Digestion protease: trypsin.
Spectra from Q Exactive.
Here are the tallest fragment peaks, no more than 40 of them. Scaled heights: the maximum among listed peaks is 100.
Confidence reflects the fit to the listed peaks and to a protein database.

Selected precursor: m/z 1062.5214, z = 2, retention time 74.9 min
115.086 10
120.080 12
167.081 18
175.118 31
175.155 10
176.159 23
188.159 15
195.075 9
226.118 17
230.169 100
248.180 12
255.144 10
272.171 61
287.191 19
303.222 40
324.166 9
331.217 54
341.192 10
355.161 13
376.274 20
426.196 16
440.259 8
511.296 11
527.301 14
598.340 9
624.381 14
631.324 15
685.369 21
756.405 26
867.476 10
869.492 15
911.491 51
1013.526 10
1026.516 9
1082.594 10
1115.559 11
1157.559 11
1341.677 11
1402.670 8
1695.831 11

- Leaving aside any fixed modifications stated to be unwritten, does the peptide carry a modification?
  Modified: yes (a TMT 6/10/11-plex tag on the N-terminus and phosphorylation on S15).

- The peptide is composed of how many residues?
  Number of residues: 17.

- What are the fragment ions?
  y1 at 175.118, internal-PQ at 226.118, intact tag at 230.169, y2-NH3 at 255.144, y2 at 272.171, a1 at 303.222, b1 at 331.217, y3-H3PO4 at 341.192, internal-PQE at 355.161, internal-PQEA at 426.196, y4-H3PO4 at 440.259, y5-H3PO4 at 511.296, y6-H3PO4 at 624.381, b4 at 685.369, b5 at 756.405, b6 at 869.492, y9-H3PO4 at 911.491, prec-H3PO4^2+ at 1013.526, y10-H3PO4 at 1026.516, b8 at 1115.559, y11-H3PO4 at 1157.559, y13-H3PO4 at 1341.677, b11 at 1402.670, y16-H3PO4 at 1695.831

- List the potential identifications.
  [TMT6plex]-TPQEAIMDGTEIAVS[Phospho]PR
Estimated confidence: firm, 99%

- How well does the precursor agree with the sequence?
  The error is +5.2 ppm, given a calculated m/z of 1062.5159.

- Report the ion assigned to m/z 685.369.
  m/z 685.369 is identified as b4, representing the first 4 residues (TPQE), charge 1+.